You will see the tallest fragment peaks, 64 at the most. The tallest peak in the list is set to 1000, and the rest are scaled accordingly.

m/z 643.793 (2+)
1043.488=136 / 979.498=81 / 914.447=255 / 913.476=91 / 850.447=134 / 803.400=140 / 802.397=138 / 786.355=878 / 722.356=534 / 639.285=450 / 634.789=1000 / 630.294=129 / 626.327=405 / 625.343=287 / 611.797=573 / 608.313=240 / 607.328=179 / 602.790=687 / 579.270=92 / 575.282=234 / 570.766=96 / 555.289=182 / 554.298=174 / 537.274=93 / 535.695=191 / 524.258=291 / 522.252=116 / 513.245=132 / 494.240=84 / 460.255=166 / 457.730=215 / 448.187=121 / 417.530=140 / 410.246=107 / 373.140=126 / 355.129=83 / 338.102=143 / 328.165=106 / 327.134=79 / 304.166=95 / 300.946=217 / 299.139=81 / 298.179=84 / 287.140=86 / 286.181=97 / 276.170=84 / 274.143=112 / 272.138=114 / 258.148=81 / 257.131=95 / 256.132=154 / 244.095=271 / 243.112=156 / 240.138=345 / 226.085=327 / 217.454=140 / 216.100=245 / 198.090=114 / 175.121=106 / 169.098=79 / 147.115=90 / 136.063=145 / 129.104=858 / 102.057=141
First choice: ENEKFDTM[Oxidation]TR, confident, 99%
Modified residues: oxidation on M8
Calculated monoisotopic mass: 1285.5609 Da
Peak labels: 102.057 -> a1, 175.121 -> y1, 216.100 -> a2, 226.085 -> b2-H2O, 244.095 -> b2, 276.170 -> y2, 355.129 -> b3-H2O, 373.140 -> b3, 457.730 -> y7(2+), 460.255 -> y4-CH4SO, 513.245 -> y8-H2O(2+), 522.252 -> y8(2+), 524.258 -> y4, 570.766 -> y9-NH3(2+), 575.282 -> y5-CH4SO, 579.270 -> y9(2+), 611.797 -> p-CH4SO(2+), 630.294 -> b5-H2O, 634.789 -> p-H2O(2+), 639.285 -> y5, 722.356 -> y6-CH4SO, 786.355 -> y6, 850.447 -> y7-CH4SO, 914.447 -> y7, 979.498 -> y8-CH4SO, 1043.488 -> y8

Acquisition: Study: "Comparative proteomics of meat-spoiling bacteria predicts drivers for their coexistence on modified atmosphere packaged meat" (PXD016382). Conditions of this sample: material: bacterial cells; medium: meat simulation medium; time: exponential growth phase. The proteins had been digested by trypsin. Instrument: Q Exactive HF-X; fragmentation: HCD.